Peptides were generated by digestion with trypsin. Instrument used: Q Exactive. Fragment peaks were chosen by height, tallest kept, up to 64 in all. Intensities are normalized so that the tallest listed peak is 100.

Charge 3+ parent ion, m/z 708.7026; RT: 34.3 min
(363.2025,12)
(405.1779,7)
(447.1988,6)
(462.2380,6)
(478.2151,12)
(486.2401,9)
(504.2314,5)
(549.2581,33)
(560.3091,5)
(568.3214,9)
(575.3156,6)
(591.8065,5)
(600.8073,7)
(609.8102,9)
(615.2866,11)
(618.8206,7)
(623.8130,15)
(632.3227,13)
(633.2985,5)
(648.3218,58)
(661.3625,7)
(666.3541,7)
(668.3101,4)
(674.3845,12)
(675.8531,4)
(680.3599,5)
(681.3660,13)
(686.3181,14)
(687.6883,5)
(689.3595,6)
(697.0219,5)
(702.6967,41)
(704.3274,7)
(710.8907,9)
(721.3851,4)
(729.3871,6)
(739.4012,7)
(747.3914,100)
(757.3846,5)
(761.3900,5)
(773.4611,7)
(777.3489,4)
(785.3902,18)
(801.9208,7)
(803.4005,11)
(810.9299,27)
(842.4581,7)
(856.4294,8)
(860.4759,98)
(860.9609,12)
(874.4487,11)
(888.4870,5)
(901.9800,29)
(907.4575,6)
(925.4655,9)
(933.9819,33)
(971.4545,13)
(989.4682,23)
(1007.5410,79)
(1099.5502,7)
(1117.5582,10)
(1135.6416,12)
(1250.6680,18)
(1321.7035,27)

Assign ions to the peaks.
478.2151: y4 | 549.2581: y5 | 648.3218: y6 | 747.3914: y7 | 860.4759: y8 | 1007.5410: y9 | 1135.6416: y10 | 568.3214: y10^2 | 1250.6680: y11 | 1321.7035: y12 | 661.3625: y12^2 | 710.8907: y13^2 | 810.9299: y15^2 | 933.9819: y17^2 | 405.1779: b3 | 633.2985: b5 | 704.3274: b6 | 803.4005: b7 | 989.4682: b9 | 1117.5582: b10 | 689.3595: b12^2 | 729.3871: y7-H2O | 842.4581: y8-H2O | 801.9208: y15-H2O^2 | 901.9800: y17-CH4SO^2 | 925.4655: y17-NH3^2 | 486.2401: b4-H2O | 615.2866: b5-H2O | 686.3181: b6-H2O | 739.4012: b7-CH4SO | 785.3902: b7-H2O | 856.4294: b8-H2O | 971.4545: b9-H2O | 1099.5502: b10-H2O | 623.8130: b11-H2O^2 | 680.3599: b12-H2O^2 | 702.6967: prec-H2O^3 | 462.2380: internal ADKF

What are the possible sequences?
EKM[Oxidation]VEAVADKFIVVADDTK
Confidence in the match: 99%
Runners-up: nothing close

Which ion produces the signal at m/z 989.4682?
At m/z 989.4682 the ion is b9, which denotes the first 9 residues (EKMVEAVAD), charge 1+.